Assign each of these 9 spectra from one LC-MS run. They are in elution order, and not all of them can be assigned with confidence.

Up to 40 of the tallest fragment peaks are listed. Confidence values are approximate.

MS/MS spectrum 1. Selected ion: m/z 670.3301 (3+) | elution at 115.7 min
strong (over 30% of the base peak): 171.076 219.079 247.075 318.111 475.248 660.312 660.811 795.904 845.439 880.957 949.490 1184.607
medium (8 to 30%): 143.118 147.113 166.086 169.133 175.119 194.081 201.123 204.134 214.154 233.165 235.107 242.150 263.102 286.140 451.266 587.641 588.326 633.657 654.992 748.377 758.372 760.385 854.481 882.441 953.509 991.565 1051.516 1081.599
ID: DMAVAFRPSHADATYQVK isolated at M+2 (confidence 90%)
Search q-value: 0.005; Precursor neutral mass: 2007.968 Da (M+2 peak)
Interpreted peaks: 147.113: y1, 219.079: a2, 242.150: internal AVA, 247.075: b2, 318.111: b3, 587.641: y16+++, 760.385: y13++, 795.904: y14++, 845.439: y15++, 880.957: y16++

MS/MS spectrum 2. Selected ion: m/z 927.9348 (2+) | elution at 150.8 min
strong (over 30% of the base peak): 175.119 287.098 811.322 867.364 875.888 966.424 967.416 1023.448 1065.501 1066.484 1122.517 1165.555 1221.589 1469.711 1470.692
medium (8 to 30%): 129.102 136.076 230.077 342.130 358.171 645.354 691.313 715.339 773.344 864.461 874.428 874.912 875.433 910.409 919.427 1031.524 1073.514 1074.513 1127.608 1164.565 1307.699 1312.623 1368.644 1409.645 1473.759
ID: GDGVGTFVVGVND[Carbamidomethyl]DQYR (confidence 35%); else GDGVGTFVVGVNDD[Carbamidomethyl]QYR (confidence 35%); else another sequence or form (confidence 30%)
Precursor neutral mass: 1853.855 Da
Interpreted peaks for the leading candidate: 136.076: imm. Y, 175.119: y1, 230.077: b3, 715.339: b8-H2O, 867.364: y6, 919.427: prec-NH3++, 966.424: y7, 1023.448: y8, 1122.517: y9, 1221.589: y10, 1368.644: y11, 1469.711: y12

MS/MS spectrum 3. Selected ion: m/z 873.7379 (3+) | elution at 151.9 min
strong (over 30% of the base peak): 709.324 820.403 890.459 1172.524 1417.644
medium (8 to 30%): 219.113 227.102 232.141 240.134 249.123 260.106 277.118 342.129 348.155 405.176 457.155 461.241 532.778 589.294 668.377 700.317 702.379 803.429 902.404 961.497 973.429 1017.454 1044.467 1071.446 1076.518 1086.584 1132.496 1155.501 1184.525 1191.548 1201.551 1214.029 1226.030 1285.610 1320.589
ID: QC[Carbamidomethyl]NLDKDVDLPEDDASTLELDGR isolated at M+1 (confidence 99%)
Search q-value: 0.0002; Precursor neutral mass: 2618.192 Da (M+1 peak)
Interpreted peaks: 227.102: internal PE, 232.141: y2, 342.129: internal PED, 457.155: internal PEDD, 589.294: y5, 700.317: y13-H2O++, 702.379: y6, 709.324: y13++, 803.429: y7, 890.459: y8, 961.497: y9, 1071.446: b9-NH3, 1076.518: y10, 1184.525: b10-NH3, 1191.548: y11, 1201.551: b10, 1214.029: b22-NH3++, 1320.589: y12, 1417.644: y13

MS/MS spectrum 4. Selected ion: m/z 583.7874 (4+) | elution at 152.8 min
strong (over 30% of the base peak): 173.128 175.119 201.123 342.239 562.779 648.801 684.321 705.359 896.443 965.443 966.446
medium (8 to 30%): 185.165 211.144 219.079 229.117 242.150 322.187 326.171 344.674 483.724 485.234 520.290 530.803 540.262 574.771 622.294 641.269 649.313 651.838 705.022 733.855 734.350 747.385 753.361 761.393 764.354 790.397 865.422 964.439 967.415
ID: AM[Oxidation]LAHPDLVAGDGRFDTELMR isolated at M+1 (confidence 90%)
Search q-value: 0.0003; Precursor neutral mass: 2331.120 Da (M+1 peak)
Interpreted peaks: 175.119: y1, 219.079: b2, 322.187: internal LAH, 326.171: internal PDL, 540.262: b5, 562.779: y9++, 648.801: y11++, 684.321: y12++, 705.022: y19+++, 705.359: y19+++ isotope, 733.855: y13++, 734.350: y13++ isotope, 764.354: y6, 790.397: y14++, 865.422: b8, 896.443: y16++

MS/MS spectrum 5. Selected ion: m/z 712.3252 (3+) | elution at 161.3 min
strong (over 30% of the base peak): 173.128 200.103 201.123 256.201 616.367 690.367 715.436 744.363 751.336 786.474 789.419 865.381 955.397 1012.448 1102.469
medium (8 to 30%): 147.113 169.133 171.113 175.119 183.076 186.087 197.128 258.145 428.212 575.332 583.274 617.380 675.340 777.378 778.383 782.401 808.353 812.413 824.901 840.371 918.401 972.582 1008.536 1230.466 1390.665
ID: VVSM[Oxidation]PC[Carbamidomethyl]VELFDEQSDAYK isolated at M+2 (confidence 85%); else another sequence or form (confidence 15%)
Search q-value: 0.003; Precursor neutral mass: 2133.954 Da (M+2 peak)
Interpreted peaks: 147.113: y1, 583.274: y5, 840.371: y7, 918.401: b8, 955.397: y8, 1102.469: y9

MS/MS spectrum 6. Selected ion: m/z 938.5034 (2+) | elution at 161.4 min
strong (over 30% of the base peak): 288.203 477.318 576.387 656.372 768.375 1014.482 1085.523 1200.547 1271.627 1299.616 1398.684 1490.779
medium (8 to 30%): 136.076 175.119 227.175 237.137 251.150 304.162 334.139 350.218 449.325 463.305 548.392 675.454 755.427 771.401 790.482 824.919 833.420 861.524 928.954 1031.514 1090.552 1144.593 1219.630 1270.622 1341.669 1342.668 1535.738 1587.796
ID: LLIHVVDAGADDPVGDLR isolated at M+1 (confidence 99%)
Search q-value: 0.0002; Precursor neutral mass: 1874.992 Da (M+1 peak)
Interpreted peaks: 175.119: y1, 227.175: b2, 251.150: internal IH, 288.203: y2, 350.218: internal IHV, 449.325: a4, 463.305: internal LIHV, 477.318: b4, 548.392: a5, 576.387: b5, 656.372: y6, 675.454: b6, 768.375: y15++, 771.401: y7, 790.482: b7, 824.919: y16++, 861.524: b8, 1014.482: y10, 1085.523: y11, 1200.547: y12, 1219.630: b12, 1299.616: y13, 1398.684: y14, 1535.738: y15, 1587.796: b16

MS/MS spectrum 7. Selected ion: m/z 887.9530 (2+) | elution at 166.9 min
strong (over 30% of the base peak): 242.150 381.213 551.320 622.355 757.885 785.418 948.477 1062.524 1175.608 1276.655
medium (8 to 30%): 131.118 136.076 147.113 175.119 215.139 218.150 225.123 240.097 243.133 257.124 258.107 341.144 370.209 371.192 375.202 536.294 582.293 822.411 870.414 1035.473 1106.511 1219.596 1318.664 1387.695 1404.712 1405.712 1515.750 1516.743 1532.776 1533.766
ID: IQQ[Deamidated]QTINYYAGLYAK (confidence 65%); else IQQQ[Deamidated]TINYYAGLYAK (confidence 30%)
Precursor neutral mass: 1773.891 Da
Interpreted peaks for the leading candidate: 136.076: imm. Y, 147.113: y1, 215.139: internal TI, 218.150: y2, 225.123: b2-NH3, 242.150: b2, 258.107: internal QQ[Deamidated], 371.192: b3, 381.213: y3, 551.320: y5, 582.293: b5-H2O, 622.355: y6, 785.418: y7, 822.411: y14-H2O++, 948.477: y8, 1062.524: y9, 1175.608: y10, 1276.655: y11, 1387.695: y12-NH3, 1404.712: y12, 1405.712: y12 isotope, 1515.750: y13-H2O, 1516.743: y13-NH3, 1533.766: y13

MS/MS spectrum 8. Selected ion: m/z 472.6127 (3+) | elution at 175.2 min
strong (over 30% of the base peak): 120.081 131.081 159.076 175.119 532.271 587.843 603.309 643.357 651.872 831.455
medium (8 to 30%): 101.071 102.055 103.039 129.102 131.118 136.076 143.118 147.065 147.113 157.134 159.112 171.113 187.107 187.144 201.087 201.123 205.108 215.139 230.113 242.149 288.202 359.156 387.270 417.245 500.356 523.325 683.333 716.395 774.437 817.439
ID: LQEILAPEIIVR with a sodium ion in place of a proton (+21.982 Da); the site is not settled (confidence 35%); else another sequence or form (confidence 65%)
Precursor neutral mass: 1414.816 Da
Interpreted peaks: 101.071: imm. Q, 102.055: imm. E, 175.119: y1, 242.149: b2, 387.270: y3, 500.356: y4, 587.843: y10++, 643.357: y11-NH3++, 651.872: y11++

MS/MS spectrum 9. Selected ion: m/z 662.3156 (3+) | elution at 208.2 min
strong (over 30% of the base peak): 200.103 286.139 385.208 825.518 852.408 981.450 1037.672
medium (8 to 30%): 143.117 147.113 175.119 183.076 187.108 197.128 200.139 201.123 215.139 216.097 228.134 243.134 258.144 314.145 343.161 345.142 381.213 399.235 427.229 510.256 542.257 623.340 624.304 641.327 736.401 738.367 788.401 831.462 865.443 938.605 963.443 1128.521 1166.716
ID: AQNIDVTNFENDLESFK isolated at M+1 (confidence 99%)
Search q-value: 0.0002; Precursor neutral mass: 1983.925 Da (M+1 peak)
Interpreted peaks: 147.113: y1, 183.076: b2-NH3, 200.103: b2, 314.145: b3, 343.161: internal NID, 381.213: y3, 399.235: a4, 427.229: b4, 510.256: y4, 542.257: b5, 623.340: y5, 624.304: b6-NH3, 641.327: b6, 738.367: y6, 852.408: y7, 963.443: y8-H2O, 981.450: y8, 1128.521: y9

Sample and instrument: Recorded for this sample: organism: Synechococcus; treatment: uninfected. Proteolytic enzyme: trypsin. Which instrument and fragmentation? Q Exactive and HCD.